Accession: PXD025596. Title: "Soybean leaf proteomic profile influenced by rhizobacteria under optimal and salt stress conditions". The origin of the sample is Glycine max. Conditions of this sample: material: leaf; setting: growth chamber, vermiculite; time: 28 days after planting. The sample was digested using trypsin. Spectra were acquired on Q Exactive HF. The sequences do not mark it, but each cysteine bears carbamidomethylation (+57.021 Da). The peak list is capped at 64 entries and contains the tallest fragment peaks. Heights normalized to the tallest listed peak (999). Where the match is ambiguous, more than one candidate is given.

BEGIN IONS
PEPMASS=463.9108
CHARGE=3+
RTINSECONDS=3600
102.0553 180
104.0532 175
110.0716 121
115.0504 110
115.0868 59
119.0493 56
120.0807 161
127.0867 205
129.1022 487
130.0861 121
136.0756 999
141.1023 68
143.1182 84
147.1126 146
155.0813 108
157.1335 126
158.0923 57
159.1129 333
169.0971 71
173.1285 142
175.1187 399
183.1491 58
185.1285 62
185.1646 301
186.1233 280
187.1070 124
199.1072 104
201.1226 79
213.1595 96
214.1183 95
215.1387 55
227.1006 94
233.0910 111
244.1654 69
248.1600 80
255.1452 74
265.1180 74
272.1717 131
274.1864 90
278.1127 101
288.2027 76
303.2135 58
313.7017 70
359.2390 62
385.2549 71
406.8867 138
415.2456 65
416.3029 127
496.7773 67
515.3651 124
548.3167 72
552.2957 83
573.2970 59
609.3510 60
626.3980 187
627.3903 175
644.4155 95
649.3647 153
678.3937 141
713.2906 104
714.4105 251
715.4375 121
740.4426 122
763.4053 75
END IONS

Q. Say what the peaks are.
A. y1 +R = 175.1187 | y2 +K = 303.2135 | y3 +L = 416.3029 | y4 +V = 515.3651 | y5 +E = 644.4155 | y6 +A = 715.4375 | y7++ +N = 415.2456 | y8++ +Y = 496.7773 | y10+++ +PE = 406.8867 | b2 +GG = 115.0504 | y1-NH3 = 158.0923 | y5-H2O = 626.3980 | y5-NH3 = 627.3903 | y5-H2O++ = 313.7017 | y9-H2O++ = 552.2957 | imm(E) = 102.0553 | imm(Y) = 136.0756

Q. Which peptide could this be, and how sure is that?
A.
1. GGGPEYNAEVLKR: 0.99